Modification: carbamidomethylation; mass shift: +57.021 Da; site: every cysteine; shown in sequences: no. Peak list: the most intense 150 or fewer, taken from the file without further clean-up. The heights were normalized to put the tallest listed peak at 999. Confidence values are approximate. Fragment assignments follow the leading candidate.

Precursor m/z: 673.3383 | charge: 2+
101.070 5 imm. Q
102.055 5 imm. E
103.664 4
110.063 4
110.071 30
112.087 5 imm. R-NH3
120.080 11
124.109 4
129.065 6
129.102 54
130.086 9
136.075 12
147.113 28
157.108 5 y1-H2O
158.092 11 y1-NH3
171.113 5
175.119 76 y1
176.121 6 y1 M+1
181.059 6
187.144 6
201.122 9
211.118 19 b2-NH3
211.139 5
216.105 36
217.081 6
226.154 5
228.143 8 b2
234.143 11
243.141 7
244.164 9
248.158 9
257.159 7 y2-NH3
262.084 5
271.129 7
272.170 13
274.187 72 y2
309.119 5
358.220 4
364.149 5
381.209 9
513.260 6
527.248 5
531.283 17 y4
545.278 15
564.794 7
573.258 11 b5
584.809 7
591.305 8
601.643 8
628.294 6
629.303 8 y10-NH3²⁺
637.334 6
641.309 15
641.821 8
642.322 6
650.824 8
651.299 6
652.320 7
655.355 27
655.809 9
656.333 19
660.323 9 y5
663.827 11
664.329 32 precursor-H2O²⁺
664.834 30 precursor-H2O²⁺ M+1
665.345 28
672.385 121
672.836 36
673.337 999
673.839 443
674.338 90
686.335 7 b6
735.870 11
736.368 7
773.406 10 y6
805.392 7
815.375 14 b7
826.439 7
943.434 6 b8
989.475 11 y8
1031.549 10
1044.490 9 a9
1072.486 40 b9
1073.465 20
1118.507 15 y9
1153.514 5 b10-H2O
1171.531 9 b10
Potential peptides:
1. ARESELEQEVR	99%
Mods: none; Matched intensity: 16%; Bonds covered: 8 of 10; Protein: Rab11 family-interacting protein 3 (Rab11fip3, Q8CHD8); Protein positions: 949-959; Neutral mass: 1344.662 Da

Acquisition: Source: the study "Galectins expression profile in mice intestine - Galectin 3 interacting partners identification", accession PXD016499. The sample analysed here came from Mus musculus. Jejunum enterocyte lysates (Triton X-100/NP40); lactose-agarose pull-down with on-bead trypsin/LysC digestion, or Gal3-His Ni-NTA pull-down, SDS-PAGE band, in-gel digestion, StageTip desalting; nanoLC-MS/MS on Q Exactive HF-X or Orbitrap Fusion. Digest: trypsin. Fragmentation by HCD.